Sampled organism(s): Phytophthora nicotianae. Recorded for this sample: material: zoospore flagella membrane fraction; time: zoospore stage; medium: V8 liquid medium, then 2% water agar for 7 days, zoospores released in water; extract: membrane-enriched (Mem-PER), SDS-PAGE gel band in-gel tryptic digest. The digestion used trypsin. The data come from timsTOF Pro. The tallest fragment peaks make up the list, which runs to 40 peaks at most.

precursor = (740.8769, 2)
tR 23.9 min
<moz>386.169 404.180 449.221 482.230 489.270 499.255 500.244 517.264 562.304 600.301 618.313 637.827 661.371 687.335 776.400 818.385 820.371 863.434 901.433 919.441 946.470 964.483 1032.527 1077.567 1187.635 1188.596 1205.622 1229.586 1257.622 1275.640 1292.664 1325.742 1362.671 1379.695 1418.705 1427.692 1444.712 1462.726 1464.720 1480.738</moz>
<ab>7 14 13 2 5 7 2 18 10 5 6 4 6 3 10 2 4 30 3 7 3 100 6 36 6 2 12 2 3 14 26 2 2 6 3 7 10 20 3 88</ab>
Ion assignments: 449.221 y4; 562.304 y5; 661.371 y6; 776.400 y7; 863.434 y8; 964.483 y9; 1077.567 y10; 1205.622 y11; 1292.664 y12; 1379.695 y13; 404.180 b4; 517.264 b5; 618.313 b6; 820.371 b8; 919.441 b9; 1032.527 b10; 946.470 y9-H2O; 1188.596 y11-NH3; 1275.640 y12-NH3; 637.827 y12-H2O++; 1362.671 y13-NH3; 386.169 b4-H2O; 499.255 b5-H2O; 600.301 b6-H2O; 687.335 b7-H2O; 901.433 b9-H2O; 489.270 a5; 1480.738 p
Candidate peptides:
* TSSQITSDVIGNMK (0.99)
Modified residues: none
Theoretical neutral mass: 1479.7239 Da
Matched intensity: 88%
Backbone bonds with an ion: 10 of 13
Measured neutral mass: 1479.739 Da
Residues the ladder does not order: G11-K14